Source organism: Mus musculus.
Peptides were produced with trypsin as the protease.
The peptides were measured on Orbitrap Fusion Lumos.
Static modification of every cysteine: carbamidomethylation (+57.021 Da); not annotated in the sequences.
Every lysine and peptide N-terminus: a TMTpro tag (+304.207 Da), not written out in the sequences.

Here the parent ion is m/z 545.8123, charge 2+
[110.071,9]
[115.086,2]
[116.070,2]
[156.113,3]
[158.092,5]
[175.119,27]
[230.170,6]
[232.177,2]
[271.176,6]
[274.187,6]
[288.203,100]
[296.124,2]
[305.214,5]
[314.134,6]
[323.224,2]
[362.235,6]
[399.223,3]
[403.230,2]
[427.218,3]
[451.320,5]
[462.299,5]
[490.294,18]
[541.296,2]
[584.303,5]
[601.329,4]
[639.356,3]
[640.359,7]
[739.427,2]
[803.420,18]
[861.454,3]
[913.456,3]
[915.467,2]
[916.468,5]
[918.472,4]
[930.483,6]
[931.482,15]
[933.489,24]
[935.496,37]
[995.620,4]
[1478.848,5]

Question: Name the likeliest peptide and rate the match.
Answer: GQPTDIR, 0.99

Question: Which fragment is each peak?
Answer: y1 +R = 175.119; y2 +I = 288.203; y3 +D = 403.230; y5 +PT = 601.329; b1 +G = 362.235; b2 +Q = 490.294; b5 +PTD = 803.420; y1-NH3 = 158.092; y2-NH3 = 271.176; y5-NH3 = 584.303; a2 = 462.299; PTD-H2O internal = 296.124; PTD internal = 314.134; PTDI internal = 427.218; intact tag = 305.214

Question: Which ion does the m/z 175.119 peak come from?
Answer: The peak at m/z 175.119 belongs to y1, i.e. the last residue (R), charge 1+.

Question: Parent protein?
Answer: Thymocyte selection-associated high mobility group box protein TOX (Tox, Q66JW3), residues 162 to 168.

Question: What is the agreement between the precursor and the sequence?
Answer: The mass error is -0.2 ppm, as the calculated m/z is 545.8124.

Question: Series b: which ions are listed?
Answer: b1, b2 and b5.